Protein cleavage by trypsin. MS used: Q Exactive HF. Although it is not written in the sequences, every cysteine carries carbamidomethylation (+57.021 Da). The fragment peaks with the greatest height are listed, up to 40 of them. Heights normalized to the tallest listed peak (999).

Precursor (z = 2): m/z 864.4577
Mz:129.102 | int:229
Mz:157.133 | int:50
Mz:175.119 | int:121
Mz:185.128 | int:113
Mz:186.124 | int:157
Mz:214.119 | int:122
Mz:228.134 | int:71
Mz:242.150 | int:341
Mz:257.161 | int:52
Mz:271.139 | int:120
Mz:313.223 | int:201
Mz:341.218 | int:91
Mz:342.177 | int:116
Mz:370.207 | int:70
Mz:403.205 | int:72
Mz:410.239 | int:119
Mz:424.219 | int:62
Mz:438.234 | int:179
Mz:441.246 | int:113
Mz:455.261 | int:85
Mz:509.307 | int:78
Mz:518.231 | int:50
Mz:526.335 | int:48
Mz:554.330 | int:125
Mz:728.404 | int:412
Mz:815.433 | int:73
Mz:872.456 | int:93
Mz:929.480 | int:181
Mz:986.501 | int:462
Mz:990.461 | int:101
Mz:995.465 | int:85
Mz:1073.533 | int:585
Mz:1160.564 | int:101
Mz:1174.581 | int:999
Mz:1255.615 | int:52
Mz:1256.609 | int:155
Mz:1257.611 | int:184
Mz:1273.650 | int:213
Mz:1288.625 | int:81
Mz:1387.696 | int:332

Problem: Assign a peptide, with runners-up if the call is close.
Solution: IAGVNVTSGGGSPGGGATIR - 99%

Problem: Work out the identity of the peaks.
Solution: 157.13 = a2, 175.12 = y1, 185.13 = b2, 186.12 = int VN-CO, 214.12 = int VN, 228.13 = int AGV, 242.15 = b3, 271.14 = int GVN, 313.22 = a4, 341.22 = b4, 342.18 = int AGVN, 370.21 = int GVNV, 438.23 = b5-NH3, 455.26 = b5, 526.34 = a6, 554.33 = b6, 728.40 = y8, 815.43 = y9, 872.46 = y10, 929.48 = y11, 986.50 = y12, 1073.53 = y13, 1174.58 = y14, 1273.65 = y15, 1387.70 = y16

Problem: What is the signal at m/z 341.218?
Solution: Peak at m/z 341.218, assigned b4: the first 4 residues (IAGV), charge 1+.

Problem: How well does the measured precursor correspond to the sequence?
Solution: The computed m/z is 864.4554; the error is therefore +2.7 ppm.

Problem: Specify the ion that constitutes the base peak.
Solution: The peak at m/z 1174.581 is the ion y14, which here means the last 14 residues (TSGGGSPGGGATIR), charge 1+.

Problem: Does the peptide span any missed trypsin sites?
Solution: No.